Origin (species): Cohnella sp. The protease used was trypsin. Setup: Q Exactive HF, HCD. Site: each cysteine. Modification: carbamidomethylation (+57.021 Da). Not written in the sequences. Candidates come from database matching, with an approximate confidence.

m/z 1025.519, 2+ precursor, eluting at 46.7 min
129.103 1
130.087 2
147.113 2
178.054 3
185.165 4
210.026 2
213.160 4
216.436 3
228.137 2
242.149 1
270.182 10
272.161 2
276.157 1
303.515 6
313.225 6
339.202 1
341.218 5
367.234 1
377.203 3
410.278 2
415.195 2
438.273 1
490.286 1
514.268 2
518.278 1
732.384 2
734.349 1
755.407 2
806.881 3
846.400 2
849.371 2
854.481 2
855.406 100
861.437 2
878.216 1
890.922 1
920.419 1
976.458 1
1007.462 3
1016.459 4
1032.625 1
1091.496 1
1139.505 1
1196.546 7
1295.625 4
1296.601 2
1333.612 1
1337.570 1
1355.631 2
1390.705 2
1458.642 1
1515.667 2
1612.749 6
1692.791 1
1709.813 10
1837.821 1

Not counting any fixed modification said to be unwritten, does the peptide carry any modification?
No reportable modification.

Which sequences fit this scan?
{"LVGAPPGYVGYDEGGQLTEK": "99%"}

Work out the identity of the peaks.
855.406: y16 2+; 1709.813: y16; 270.182: b3; 1196.546: y11; 1612.749: y15; 313.225: a4; 341.218: b4; 213.160: b2; 1295.625: y12; 185.165: a2; 806.881: y15 2+; 377.203: y3; 514.268: internal PPGYV; 755.407: b8; 861.437: y8; 147.113: y1; 846.400: y16-H2O 2+; 854.481: b9; 228.137: internal VGA; 130.087: y1-NH3; 415.195: internal PPGY; 732.384: y7; 410.278: a5; 1692.791: y16-NH3; 890.922: y17 2+; 438.273: b5; 1139.505: y10; 976.458: y9; 490.286: y4; 242.149: internal QL; 129.103: y1-H2O; 276.157: y2

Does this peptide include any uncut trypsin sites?
No missed sites.

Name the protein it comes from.
ATP-dependent Clp protease ATP-binding subunit ClpC (DFP98_15814, A0A3D9HT39, Cohnella phaseoli), residues 586 to 605; it is shared, with other genes numbering 1.

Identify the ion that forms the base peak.
The signal at m/z 855.406 corresponds to y16 2+, namely the last 16 residues (PPGYVGYDEGGQLTEK), charge 2+.